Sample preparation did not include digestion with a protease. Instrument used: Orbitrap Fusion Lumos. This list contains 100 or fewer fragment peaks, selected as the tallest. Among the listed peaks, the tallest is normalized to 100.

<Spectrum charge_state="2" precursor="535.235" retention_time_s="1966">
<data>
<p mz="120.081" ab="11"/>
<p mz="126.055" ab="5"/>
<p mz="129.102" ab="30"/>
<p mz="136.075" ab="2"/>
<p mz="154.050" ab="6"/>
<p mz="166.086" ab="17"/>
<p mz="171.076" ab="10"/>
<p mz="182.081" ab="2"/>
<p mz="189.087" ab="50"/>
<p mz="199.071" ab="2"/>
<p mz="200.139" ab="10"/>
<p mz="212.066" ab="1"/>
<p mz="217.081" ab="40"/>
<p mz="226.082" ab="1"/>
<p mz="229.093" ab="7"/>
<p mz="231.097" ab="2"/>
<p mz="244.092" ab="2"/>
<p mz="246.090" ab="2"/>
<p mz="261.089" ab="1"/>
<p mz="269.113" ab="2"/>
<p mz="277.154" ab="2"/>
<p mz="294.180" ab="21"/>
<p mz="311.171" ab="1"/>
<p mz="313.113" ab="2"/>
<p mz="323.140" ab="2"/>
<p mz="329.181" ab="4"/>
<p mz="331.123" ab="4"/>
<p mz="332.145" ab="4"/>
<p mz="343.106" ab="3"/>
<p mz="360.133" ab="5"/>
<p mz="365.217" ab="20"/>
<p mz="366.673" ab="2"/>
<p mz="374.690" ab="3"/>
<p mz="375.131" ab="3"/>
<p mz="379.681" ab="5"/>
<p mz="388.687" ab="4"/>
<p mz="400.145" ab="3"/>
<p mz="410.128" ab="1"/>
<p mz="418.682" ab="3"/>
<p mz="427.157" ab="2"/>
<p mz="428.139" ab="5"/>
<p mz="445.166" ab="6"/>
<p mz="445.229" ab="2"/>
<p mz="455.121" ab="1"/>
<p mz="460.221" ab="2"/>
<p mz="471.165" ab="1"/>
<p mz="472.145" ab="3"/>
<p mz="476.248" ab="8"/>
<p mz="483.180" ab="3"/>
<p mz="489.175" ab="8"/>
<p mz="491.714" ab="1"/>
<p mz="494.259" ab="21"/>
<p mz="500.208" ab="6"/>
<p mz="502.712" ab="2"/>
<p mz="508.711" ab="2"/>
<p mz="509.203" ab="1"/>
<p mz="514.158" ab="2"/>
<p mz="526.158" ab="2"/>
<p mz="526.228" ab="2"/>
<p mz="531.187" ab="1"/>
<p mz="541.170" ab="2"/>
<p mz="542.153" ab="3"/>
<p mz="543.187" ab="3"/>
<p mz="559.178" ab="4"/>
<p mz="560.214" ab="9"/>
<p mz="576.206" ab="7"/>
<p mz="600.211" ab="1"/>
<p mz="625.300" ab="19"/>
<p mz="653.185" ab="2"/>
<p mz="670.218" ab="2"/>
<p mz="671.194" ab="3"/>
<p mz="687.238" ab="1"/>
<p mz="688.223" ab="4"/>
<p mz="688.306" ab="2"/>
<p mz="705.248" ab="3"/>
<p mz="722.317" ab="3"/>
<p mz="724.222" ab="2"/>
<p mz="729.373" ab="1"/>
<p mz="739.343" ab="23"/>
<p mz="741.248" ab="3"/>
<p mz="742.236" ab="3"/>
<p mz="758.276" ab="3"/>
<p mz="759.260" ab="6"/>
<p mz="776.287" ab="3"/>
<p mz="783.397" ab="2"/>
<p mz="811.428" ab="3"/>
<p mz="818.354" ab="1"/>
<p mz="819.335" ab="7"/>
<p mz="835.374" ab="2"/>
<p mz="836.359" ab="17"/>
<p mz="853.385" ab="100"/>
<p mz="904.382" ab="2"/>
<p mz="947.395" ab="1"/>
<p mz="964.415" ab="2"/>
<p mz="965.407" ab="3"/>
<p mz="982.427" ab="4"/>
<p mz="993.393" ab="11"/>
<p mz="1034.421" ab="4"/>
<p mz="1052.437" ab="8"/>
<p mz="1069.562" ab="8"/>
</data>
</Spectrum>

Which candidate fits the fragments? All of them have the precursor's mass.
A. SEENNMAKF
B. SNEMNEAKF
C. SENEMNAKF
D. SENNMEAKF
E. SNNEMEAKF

D, namely SENNMEAKF. How many b and y ions match? 10 for A, 12 for B, 12 for C, 16 for D and 12 for E.

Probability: 0.99
Assigned peaks: 166.086 = y1 +F, 294.180 = y2 +K, 365.217 = y3 +A, 494.259 = y4 +E, 625.300 = y5 +M, 739.343 = y6 +N, 853.385 = y7 +N, 982.427 = y8 +E, 491.714 = y8 2+, 217.081 = b2 +SE, 331.123 = b3 +N, 445.166 = b4 +N, 576.206 = b5 +M, 705.248 = b6 +E, 776.287 = b7 +A, 904.382 = b8 +K, 277.154 = y2-NH3, 476.248 = y4-H2O, 722.317 = y6-NH3, 835.374 = y7-H2O, 836.359 = y7-NH3, 418.682 = y7-NH3 2+, 964.415 = y8-H2O, 965.407 = y8-NH3, 199.071 = b2-H2O, 313.113 = b3-H2O, 427.157 = b4-H2O, 428.139 = b4-NH3, 559.178 = b5-NH3, 687.238 = b6-H2O, 688.223 = b6-NH3, 758.276 = b7-H2O, 759.260 = b7-NH3, 189.087 = a2, 526.228 = parent-H2O 2+, 200.139 = internal-AK, 226.082 = internal-EN-H2O, 229.093 = internal-NN, 244.092 = internal-EN, 246.090 = internal-NM, 261.089 = internal-ME, 311.171 = internal-EAK-H2O, 329.181 = internal-EAK, 360.133 = internal-NNM, 375.131 = internal-NME, 460.221 = internal-MEAK, 489.175 = internal-ENNM, 120.081 = imm F